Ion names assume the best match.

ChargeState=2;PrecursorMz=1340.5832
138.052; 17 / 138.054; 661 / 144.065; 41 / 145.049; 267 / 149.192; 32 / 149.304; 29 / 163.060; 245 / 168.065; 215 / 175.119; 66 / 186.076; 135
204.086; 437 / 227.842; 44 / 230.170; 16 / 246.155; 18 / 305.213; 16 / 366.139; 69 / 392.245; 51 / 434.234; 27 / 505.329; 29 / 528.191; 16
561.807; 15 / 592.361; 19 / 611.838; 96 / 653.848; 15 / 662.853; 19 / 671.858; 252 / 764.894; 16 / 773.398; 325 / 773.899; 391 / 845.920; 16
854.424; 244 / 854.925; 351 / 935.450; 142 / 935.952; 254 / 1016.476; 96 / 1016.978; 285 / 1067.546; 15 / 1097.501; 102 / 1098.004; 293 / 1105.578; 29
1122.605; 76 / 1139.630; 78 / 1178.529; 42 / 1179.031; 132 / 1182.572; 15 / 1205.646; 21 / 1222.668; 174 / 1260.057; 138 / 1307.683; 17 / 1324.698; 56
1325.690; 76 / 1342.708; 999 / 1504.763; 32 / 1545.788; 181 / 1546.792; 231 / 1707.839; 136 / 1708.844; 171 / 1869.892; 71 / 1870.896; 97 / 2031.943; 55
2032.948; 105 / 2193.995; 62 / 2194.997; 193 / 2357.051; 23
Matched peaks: 175.119 = y1 | 246.155 = y2 | 434.234 = y4 | 392.245 = b1 | 505.329 = b2 | 592.361 = b3 | 138.054 = ox HexNAc fragment | 144.065 = ox HexNAc fragment | 168.065 = ox HexNAc-2H2O | 186.076 = ox HexNAc-H2O | 204.086 = ox HexNAc | 366.139 = ox HexHexNAc | 528.191 = ox Hex2HexNAc | 671.858 = Y1++ | 773.398 = Y2++ | 854.424 = Y3++ | 935.450 = Y4++ | 1016.476 = Y5++ | 1139.630 = Y0 | 1342.708 = Y1 | 1545.788 = Y2 | 1707.839 = Y3 | 1869.892 = Y4 | 2031.943 = Y5 | 305.213 = cleaved tag | 773.899 = Y2++ isotope | 854.925 = Y3++ isotope | 935.952 = Y4++ isotope | 1546.792 = Y2 isotope | 1708.844 = Y3 isotope | 1870.896 = Y4 isotope | 2032.948 = Y5 isotope
Call: (+304.21)-SLSN(+1540.53)STAR
Match probability: 0.90
Mods: a TMTpro tag on the N-terminus and an N-glycan of composition HexNAc2Hex7 on N4; Mass error: -1.3 ppm; Intensity explained: 70%; Cleavages seen: 6 of 7; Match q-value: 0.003; Taxon: Homo sapiens

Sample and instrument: Sample: Homo sapiens. Sample conditions: method: TMTpro 18-plex, Orbitrap HCD MS2. Protein digestion was performed with trypsin. Precursors were fragmented using HCD.